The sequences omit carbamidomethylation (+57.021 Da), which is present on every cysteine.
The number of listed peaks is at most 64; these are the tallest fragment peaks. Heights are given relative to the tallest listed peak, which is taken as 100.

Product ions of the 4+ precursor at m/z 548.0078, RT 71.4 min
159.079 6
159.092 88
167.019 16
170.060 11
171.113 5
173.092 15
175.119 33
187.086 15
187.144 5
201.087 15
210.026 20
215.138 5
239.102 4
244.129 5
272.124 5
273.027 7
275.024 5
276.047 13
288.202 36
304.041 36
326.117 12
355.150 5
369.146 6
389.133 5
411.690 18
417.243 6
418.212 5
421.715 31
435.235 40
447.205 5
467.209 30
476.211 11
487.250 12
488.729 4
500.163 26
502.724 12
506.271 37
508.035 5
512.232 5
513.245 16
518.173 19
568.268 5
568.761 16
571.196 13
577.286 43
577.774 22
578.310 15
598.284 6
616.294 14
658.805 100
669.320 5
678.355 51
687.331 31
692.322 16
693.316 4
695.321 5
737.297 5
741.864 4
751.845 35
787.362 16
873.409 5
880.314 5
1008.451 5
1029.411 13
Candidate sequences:
1. SKAEAEAWYQCRYEELR	0.99
Modified residues: only the fixed ones
Elemental formula: C95H141N27O31S
Calculated mass: 2188.0008 Da
Mass error: +0.6 ppm
Explained intensity: 44%
Bond coverage: 8 of 16
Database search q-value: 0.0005
Protein match: Keratin, type II cuticular Hb2 (KRT82, Q9NSB4)
Protein's organism: Homo sapiens
Assigned peaks:
159.092: imm W
173.092: AE-CO internal
175.119: y(1)
201.087: AE internal
244.129: b(5)++
272.124: AEA internal
288.202: y(2)
417.243: y(3)
487.250: b(5)
513.245: y(7)++
568.761: y(8)-NH3++
598.284: b(6)-H2O
616.294: b(6)
658.805: y(9)++
669.320: b(7)-H2O
687.331: b(7)
692.322: y(5)-NH3
751.845: y(10)++
787.362: y(11)++
873.409: b(8)
1008.451: y(7)-NH3

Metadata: The sample comes from Homo sapiens. Single hairs solubilised by ultrasonication in DTT/ammonium bicarbonate/sodium dodecanoate, alkylated, detergent removed by ethyl acetate extraction, spin-filter concentrated, trypsin digested; nano-LC C18 107-min gradient, Q Exactive Plus, positive mode, data-dependent top-10 HCD. Recorded for this sample: material: hair. Digestion enzyme: trypsin. The peptide ions were fragmented by HCD.